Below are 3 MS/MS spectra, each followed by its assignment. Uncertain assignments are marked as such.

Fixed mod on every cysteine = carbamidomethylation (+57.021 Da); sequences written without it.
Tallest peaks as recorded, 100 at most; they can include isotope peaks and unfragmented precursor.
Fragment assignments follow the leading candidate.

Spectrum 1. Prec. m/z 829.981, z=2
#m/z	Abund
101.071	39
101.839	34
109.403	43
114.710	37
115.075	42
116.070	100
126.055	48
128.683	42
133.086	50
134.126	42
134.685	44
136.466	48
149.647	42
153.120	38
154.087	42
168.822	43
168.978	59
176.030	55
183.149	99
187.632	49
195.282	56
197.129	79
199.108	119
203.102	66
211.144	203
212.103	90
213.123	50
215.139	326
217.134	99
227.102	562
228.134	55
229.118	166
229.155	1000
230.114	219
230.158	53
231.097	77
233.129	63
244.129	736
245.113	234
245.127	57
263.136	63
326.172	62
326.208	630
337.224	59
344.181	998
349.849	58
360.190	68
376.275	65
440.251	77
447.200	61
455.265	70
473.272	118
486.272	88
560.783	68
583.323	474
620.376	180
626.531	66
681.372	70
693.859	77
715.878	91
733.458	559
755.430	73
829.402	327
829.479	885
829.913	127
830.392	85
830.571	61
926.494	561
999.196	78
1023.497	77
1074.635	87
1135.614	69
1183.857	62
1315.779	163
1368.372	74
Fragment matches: 197.129 b2-H2O, 215.139 b2, 245.127 y2-NH3, 326.172 b3-H2O, 344.181 b3, 1315.779 y12
Proposed sequence: LTETVASKINALRSR (0.35) or another sequence or form (0.65)

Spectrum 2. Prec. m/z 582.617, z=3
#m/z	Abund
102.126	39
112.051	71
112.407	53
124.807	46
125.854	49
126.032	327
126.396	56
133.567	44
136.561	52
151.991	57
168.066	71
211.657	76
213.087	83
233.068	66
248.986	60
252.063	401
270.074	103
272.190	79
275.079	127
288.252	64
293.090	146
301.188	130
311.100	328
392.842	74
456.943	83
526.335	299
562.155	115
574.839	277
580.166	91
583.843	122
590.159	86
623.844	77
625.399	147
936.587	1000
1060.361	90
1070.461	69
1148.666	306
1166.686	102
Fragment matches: none made
Proposed sequence: unidentified

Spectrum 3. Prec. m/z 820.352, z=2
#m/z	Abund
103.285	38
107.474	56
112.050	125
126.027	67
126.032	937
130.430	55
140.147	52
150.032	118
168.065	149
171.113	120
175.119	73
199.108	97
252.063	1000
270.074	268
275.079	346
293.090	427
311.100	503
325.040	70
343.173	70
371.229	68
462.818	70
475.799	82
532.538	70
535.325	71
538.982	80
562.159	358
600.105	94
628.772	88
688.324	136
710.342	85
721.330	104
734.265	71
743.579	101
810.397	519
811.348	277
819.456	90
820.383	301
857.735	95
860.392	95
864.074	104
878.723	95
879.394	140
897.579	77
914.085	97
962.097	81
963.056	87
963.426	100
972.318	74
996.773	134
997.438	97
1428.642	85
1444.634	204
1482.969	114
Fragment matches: none made
Proposed sequence: unidentified

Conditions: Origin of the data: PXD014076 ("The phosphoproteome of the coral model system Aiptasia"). The specimen is from Exaiptasia diaphana. Proteins were digested with trypsin. Processing: isotope clusters collapsed and converted to charge 1; other peaks left as measured.